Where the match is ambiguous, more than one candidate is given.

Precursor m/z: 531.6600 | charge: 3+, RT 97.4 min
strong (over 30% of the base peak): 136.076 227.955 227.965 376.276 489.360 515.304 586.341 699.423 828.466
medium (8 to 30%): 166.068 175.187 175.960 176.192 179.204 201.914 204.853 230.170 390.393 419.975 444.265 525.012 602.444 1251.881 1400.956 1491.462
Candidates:
1. (tmt)-VDAALEYLLK(tmt) - 99%
Mods: a TMT 6/10/11-plex tag on the N-terminus and a TMT 6/10/11-plex tag on K10 | Calculated mass: 1591.9591 Da | Precursor mass error: -0.6 ppm | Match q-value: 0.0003 | Protein match: Probable glutamine--tRNA ligase (GlnRS, Q9Y105) | Species: Drosophila melanogaster | Measured neutral mass: 1591.958 Da | Residues whose order the peaks leave open: V1-D2
Peak annotations:
| m/z | ion |
|---|---|
| 136.08 | imm. Y |
| 230.17 | whole tag |
| 376.28 | y1 |
| 444.27 | b2 |
| 489.36 | y2 |
| 515.30 | b3 |
| 586.34 | b4 |
| 602.44 | y3 |
| 699.42 | b5 |
| 828.47 | b6 |

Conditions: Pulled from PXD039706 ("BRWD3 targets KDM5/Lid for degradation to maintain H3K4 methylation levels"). Sampled organism(s): Drosophila melanogaster. Conditions of this sample: material: embryos; time: 18-24 h after egg laying; extract: anti-HA immunoprecipitation; mixed conditions: BRWD3-HA IP and Oregon-R control IP, 3 replicates each. The peptides result from digestion with trypsin. Fragmentation by HCD; spectra measured on Orbitrap Fusion.